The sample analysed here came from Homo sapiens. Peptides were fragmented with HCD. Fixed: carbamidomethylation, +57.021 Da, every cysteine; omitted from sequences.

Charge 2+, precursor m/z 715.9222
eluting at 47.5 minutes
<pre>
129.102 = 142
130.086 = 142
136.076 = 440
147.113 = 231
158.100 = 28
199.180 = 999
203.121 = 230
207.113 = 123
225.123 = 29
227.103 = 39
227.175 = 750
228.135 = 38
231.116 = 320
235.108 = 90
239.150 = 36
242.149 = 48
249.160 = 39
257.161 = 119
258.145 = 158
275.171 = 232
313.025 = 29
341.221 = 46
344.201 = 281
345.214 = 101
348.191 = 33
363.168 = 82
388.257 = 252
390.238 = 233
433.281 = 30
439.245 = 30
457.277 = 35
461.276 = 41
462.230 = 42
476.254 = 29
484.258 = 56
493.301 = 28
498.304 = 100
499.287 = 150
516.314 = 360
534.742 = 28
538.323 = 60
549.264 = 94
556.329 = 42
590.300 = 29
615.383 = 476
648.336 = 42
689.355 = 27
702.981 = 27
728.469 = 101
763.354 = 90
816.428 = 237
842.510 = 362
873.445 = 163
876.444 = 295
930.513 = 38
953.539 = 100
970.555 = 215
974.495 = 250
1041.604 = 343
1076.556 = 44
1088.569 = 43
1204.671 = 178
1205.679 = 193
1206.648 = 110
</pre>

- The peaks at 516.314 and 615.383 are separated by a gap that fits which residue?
  The step is 99.069; valine (V) has residue mass 99.068 and matches it.

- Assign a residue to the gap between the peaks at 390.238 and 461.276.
  The separation is 71.038, consistent with alanine (A) at residue mass 71.037.

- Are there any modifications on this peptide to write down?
  No, none to report.

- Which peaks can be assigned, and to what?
  y_1: 147.113
y_2: 275.171
y_3: 388.257
y_4: 516.314
y_5: 615.383
y_6: 728.469
y_7: 842.510
y_9: 1041.604
y_10: 1204.671
b_2: 227.175
b_3: 390.238
b_4: 461.276
y_1-H2O: 129.102
y_1-NH3: 130.086
y_2-H2O: 257.161
y_2-NH3: 258.145
y_4-H2O: 498.304
y_4-NH3: 499.287
y_8-NH3: 953.539
a_2: 199.180
a_4: 433.281
internal YA-CO: 207.113
internal NL: 228.135
internal YA: 235.108
internal QI: 242.149
internal LVQ: 341.221
internal LYA: 348.191
internal YAQ: 363.168
internal LYAQ: 476.254
imm. Y: 136.076
y_10 isotope: 1205.679

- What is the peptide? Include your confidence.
  LLYAQNLVQIQK (0.99)

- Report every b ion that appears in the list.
  b2, b3 and b4.

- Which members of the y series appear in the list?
  y1, y2, y3, y4, y5, y6, y7, y9 and y10.